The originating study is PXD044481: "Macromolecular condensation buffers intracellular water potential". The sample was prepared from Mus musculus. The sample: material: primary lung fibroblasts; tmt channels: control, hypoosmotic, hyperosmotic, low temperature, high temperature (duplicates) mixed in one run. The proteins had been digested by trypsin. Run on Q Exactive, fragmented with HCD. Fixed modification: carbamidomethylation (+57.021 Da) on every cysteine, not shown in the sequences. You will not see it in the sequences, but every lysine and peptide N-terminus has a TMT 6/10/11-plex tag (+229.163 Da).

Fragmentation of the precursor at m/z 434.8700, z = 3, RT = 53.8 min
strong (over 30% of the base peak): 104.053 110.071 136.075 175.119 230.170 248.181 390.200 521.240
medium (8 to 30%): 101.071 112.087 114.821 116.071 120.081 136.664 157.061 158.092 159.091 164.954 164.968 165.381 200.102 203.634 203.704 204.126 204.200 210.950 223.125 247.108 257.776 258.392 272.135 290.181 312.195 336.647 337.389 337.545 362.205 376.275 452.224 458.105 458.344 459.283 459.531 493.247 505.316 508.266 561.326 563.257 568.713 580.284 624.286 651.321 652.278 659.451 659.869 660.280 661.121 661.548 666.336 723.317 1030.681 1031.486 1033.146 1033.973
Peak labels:
ion	m/z
y_1	175.119
y_3	452.224
y_4	580.284
y_5	651.321
b_1	390.200
b_2	521.240
b_3	652.278
b_4	723.317
y_1-NH3	158.092
y_2-NH3	272.135
y_4-NH3	563.257
a_1	362.205
a_2	493.247
a_3	624.286
int(AQ)	200.102
immonium Q	101.071
immonium M	104.053
immonium R-NH3	112.087
immonium Y	136.075
cleaved tag	230.170
Suggested sequence: CMMAQYNR, probability 99%
Calculated monoisotopic mass: 1301.5882 Da; Share of listed intensity explained: 50%; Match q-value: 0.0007; Source protein: Stress-induced-phosphoprotein 1 (Stip1, Q60864); Species: Mus musculus; Stretches of unproven order: Y6-N7